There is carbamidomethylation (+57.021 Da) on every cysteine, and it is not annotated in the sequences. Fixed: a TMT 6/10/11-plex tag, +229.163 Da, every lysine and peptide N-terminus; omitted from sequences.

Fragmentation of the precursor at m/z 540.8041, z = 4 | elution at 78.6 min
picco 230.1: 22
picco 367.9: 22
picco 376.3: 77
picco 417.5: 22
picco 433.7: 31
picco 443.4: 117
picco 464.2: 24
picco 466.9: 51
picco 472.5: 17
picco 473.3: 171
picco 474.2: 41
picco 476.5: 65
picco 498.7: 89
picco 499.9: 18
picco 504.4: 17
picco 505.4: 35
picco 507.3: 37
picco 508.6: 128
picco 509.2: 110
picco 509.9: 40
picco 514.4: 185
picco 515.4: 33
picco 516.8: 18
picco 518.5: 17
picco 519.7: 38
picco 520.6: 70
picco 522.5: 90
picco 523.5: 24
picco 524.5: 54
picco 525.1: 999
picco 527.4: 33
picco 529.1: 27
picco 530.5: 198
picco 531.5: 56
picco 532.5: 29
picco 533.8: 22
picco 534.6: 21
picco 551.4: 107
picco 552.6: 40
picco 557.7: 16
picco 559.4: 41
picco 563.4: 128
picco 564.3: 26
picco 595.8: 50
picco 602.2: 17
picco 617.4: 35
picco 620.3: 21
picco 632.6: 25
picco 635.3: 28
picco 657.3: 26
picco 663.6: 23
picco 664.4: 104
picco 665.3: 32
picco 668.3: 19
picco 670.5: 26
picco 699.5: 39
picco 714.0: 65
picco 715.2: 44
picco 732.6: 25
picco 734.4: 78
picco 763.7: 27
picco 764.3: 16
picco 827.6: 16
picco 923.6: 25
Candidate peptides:
* LKM[Oxidation]PDMHVNM[Oxidation]PK 75%
* LKMPDM[Oxidation]HVNM[Oxidation]PK 20%
These differ only in where the modification sits.
Precursor neutral mass: 2159.187 Da
Assignments (best match): 376.3 = y1 +K, 473.3 = y2 +P, 620.3 = y3 +M[Oxidation], 734.4 = y4 +N, 551.4 = y7^2 +MHV, 657.3 = y9^2 +PD, 530.5 = b5^2, 664.4 = b7^2 +MH, 443.4 = b7^3, 714.0 = b8^2 +V, 514.4 = b9^3 +N, 563.4 = b10^3 +M[Oxidation], 474.2 = y2 iso1

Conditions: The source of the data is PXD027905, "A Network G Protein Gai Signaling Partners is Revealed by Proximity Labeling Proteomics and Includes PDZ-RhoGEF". Species: Homo sapiens. Cleaved with trypsin. Instrument: Orbitrap Fusion, CID. Fragments were measured at unit resolution, so match them within 0.5 m/z.